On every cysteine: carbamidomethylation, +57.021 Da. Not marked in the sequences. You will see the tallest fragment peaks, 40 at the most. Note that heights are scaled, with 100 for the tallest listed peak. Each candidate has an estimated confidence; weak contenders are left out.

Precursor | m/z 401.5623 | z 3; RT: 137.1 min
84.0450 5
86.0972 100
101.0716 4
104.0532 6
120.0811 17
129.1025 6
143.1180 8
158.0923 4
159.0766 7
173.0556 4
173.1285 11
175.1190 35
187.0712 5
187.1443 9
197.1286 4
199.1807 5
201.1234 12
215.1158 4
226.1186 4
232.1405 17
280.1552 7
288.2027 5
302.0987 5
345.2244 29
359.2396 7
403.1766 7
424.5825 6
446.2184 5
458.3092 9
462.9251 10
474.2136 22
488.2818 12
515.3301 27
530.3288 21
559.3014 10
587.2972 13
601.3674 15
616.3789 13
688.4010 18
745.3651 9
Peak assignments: immonium L/I 86.0972, immonium M 104.0532, y1-NH3 158.0923, TG internal 159.0766, y1 175.1190, DA internal 187.0712, y2-NH3 215.1158, y2 232.1405, y3 345.2244, b3 403.1766, a4 446.2184, y4 458.3092, b4 474.2136, y5 515.3301, a5 559.3014, b5 587.2972, y6 616.3789, b7 745.3651
Top hit: MRDAITGLIGR
Confidence in the match: near certain, 99%
Mods: none; Chemical formula: C50H91N17O15S; Calculated monoisotopic mass: 1201.6601 Da; Mass error: +4.1 ppm; Backbone bonds with an ion: 8 of 10; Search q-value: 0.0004; Neutral mass: 1201.665 Da; Order not shown by the fragments: M1-D3

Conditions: The protease used was trypsin. Tandem mass spectra were obtained on Q Exactive by means of HCD fragmentation.